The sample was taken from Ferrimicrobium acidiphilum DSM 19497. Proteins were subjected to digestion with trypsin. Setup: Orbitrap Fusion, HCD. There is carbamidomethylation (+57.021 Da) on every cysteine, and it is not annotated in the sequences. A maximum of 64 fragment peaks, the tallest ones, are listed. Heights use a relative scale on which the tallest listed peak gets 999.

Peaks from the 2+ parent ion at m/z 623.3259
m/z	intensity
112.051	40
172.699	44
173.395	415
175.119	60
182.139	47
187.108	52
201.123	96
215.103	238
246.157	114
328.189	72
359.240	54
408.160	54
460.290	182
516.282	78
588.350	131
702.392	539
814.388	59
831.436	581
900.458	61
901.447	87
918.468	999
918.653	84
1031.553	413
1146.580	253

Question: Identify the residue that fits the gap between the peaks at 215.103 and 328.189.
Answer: That is a gap of 113.086, so it matches leucine or isoleucine (L/I) (residue mass 113.084).

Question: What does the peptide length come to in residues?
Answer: Length: 11 residues.

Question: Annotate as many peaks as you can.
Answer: 175.119 is y1, 187.108 is a2, 201.123 is internal LS, 215.103 is b2, 246.157 is y2, 328.189 is b3, 359.240 is y3, 460.290 is y4, 516.282 is y9^2, 588.350 is y5, 702.392 is y6, 831.436 is y7, 900.458 is y8-18, 901.447 is y8-17, 918.468 is y8, 1031.553 is y9, 1146.580 is y10

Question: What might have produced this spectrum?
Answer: VDLSENQTLAR
Estimated probability: 99%